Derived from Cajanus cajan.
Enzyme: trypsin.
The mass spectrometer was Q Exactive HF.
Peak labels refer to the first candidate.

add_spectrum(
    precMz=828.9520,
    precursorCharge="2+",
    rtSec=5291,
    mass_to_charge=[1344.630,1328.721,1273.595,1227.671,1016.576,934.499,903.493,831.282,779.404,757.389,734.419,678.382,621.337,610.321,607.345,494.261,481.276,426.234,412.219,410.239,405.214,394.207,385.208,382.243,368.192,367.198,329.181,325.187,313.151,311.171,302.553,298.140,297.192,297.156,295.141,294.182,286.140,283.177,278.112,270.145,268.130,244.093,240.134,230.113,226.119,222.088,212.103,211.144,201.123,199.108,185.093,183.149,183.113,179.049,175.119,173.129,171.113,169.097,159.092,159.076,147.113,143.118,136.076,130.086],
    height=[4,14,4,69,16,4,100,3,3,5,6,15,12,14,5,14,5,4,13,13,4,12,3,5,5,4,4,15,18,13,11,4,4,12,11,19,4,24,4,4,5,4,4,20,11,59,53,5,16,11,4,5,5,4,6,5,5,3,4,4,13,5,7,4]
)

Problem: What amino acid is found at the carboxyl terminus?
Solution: K, that is, lysine.

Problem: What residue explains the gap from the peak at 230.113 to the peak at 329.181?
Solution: Subtraction gives 99.068, which matches the residue mass of valine (V) (99.068).

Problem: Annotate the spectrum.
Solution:
y1-NH3 130.086
y1 147.113
GT internal 159.076
TP-CO internal 171.113
TV-CO internal 173.129
TV-H2O internal 183.113
IP-CO internal 183.149
TP internal 199.108
TV internal 201.123
IP internal 211.144
b3-H2O 212.103
PQ internal 226.119
b3 230.113
y2 294.182
TPN-H2O internal 295.141
PQA internal 297.156
b4-H2O 311.171
TPN internal 313.151
PNI internal 325.187
b4 329.181
AIAE internal 385.208
y3-H2O 405.214
IPQA internal 410.239
b5-H2O 412.219
TPNI internal 426.234
PQAIA internal 481.276
y4 494.261
y5 607.345
PQAIAE internal 610.321
PNIPQA internal 621.337
y6 678.382
y8 903.493
y9 1016.576
y11 1227.671
y12 1328.721

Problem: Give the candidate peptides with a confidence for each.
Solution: AGTVTPNIPQAIAEFK (99%)

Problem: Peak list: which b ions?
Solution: b3 and b4.

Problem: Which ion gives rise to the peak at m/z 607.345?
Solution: The ion at m/z 607.345 is y5, corresponding to the last 5 residues (IAEFK), charge 1+.

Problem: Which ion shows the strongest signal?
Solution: Identity of m/z 903.493: y8 - the last 8 residues (PQAIAEFK), charge 1+.